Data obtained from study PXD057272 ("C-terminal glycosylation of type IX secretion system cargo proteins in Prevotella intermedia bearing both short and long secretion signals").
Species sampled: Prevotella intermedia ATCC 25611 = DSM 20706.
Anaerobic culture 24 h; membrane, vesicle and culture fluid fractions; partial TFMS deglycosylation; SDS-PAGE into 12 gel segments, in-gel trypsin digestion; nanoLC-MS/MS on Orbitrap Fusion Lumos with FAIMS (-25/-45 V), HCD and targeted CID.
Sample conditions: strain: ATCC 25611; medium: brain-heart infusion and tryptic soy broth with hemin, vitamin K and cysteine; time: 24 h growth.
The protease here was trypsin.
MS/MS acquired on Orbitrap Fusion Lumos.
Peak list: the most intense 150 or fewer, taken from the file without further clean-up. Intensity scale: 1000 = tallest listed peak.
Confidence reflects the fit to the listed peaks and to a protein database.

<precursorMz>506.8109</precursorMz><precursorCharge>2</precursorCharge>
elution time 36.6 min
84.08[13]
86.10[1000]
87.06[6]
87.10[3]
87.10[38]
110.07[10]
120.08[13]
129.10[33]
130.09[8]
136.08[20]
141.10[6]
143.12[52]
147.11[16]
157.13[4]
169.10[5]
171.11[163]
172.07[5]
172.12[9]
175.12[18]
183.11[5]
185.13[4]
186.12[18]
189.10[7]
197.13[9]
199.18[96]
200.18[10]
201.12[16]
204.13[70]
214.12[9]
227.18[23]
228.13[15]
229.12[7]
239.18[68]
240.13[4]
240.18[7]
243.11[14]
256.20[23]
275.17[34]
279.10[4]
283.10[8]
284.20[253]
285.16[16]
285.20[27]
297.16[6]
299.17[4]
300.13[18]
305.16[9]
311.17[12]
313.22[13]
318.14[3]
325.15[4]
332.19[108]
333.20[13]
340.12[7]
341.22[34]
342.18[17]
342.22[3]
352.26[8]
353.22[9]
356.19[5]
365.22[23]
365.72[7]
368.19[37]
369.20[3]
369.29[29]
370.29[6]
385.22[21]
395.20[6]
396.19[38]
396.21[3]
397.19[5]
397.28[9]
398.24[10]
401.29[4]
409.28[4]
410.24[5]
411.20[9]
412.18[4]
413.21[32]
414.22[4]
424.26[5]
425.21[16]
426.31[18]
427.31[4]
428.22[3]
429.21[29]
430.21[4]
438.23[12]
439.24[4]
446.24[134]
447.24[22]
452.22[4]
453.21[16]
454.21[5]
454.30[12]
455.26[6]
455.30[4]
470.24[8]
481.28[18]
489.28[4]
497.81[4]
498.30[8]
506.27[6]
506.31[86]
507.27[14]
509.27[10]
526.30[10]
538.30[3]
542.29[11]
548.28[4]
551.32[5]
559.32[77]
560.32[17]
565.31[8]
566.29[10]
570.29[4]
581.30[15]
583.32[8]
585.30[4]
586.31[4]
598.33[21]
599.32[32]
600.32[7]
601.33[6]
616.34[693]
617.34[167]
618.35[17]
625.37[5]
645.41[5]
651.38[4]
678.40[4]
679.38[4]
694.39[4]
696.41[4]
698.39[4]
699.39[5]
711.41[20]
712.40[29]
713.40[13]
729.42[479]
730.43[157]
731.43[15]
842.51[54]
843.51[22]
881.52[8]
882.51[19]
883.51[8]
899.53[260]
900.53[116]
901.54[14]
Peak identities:
| m/z | ion |
|---|---|
| 147.11 | y1 |
| 204.13 | y2 |
| 275.17 | y3 |
| 332.19 | y4 |
| 446.24 | y5 |
| 559.32 | y6 |
| 616.34 | y7 |
| 729.42 | y8 |
| 365.22 | y8^2+ |
| 842.51 | y9 |
| 899.53 | y10 |
| 171.11 | b2 |
| 284.20 | b3 |
| 397.28 | b4 |
| 454.30 | b5 |
| 129.10 | y1-H2O |
| 130.09 | y1-NH3 |
| 186.12 | y2-H2O |
| 429.21 | y5-NH3 |
| 542.29 | y6-NH3 |
| 599.32 | y7-NH3 |
| 712.40 | y8-NH3 |
| 882.51 | y10-NH3 |
| 143.12 | a2 |
| 256.20 | a3 |
| 369.29 | a4 |
| 426.31 | a5 |
| 497.81 | precursor-H2O^2+ |
| 172.07 | internal-NG |
| 199.18 | internal-II-CO |
| 227.18 | internal-II |
| 228.13 | internal-LN |
| 243.11 | internal-NGA |
| 285.16 | internal-GLN |
| 300.13 | internal-NGAG |
| 341.22 | internal-GIIG |
| 342.18 | internal-GLNG |
| 356.19 | internal-LNGA |
| 398.24 | internal-IGLN |
| 84.08 | Imm-K-NH3 |
| 86.10 | Imm-L/I |
| 87.06 | Imm-N |
| 87.10 | Imm-L/I isotope |
| 172.12 | b2 isotope |
| 200.18 | internal-II-CO isotope |
| 285.20 | b3 isotope |
| 333.20 | y4 isotope |
| 342.22 | internal-GIIG isotope |
| 365.72 | y8^2+ isotope |
| 370.29 | a4 isotope |
| 427.31 | a5 isotope |
| 430.21 | y5-NH3 isotope |
| 447.24 | y5 isotope |
| 455.30 | b5 isotope |
| 560.32 | y6 isotope |
| 600.32 | y7-NH3 isotope |
| 617.34 | y7 isotope |
| 618.35 | y7 2nd isotope |
| 713.40 | y8-NH3 isotope |
| 730.43 | y8 isotope |
| 731.43 | y8 2nd isotope |
| 843.51 | y9 isotope |
| 883.51 | y10-NH3 isotope |
| 900.53 | y10 isotope |
| 901.54 | y10 2nd isotope |
Possible identities: {"IGIIGLNGAGK": "99%"}
Mods: none
Elemental formula: C45H81N13O13
Calculated monoisotopic mass: 1011.6077 Da
Intensity explained: 84%
Protein match: Energy-dependent translational throttle protein EttA (ettA, A0A246EX97)
Precursor neutral mass: 1011.607 Da
Order taken from the database: none